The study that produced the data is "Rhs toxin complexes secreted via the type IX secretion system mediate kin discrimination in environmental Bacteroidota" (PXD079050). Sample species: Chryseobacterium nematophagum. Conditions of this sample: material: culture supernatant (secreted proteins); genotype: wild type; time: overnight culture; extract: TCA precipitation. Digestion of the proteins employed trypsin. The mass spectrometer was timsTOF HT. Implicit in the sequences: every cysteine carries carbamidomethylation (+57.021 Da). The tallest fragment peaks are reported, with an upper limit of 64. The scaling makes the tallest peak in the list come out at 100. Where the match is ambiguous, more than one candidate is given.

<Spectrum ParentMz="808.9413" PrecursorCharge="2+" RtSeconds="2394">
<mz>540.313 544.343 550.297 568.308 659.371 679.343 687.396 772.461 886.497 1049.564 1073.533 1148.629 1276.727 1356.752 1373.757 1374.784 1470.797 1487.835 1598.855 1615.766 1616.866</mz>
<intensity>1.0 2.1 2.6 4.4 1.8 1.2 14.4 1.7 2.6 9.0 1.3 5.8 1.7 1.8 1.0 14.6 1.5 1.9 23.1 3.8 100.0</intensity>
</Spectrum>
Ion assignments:
544.34 y5
659.37 y6
772.46 y7
886.50 y8
1049.56 y9
1148.63 y10
1276.73 y11
1373.76 y12
687.40 y12++
1487.84 y13
568.31 b5
1073.53 b9
679.34 b12++
1356.75 y12-NH3
1470.80 y13-NH3
550.30 b5-H2O
540.31 a5
1616.87 parent
First choice: ENPKVYNLDINGLK 0.99
Elemental formula: C72H117N19O23
Matched intensity: 79%
Bonds covered: 10 of 13
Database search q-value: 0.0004
Observed mass: 1615.868 Da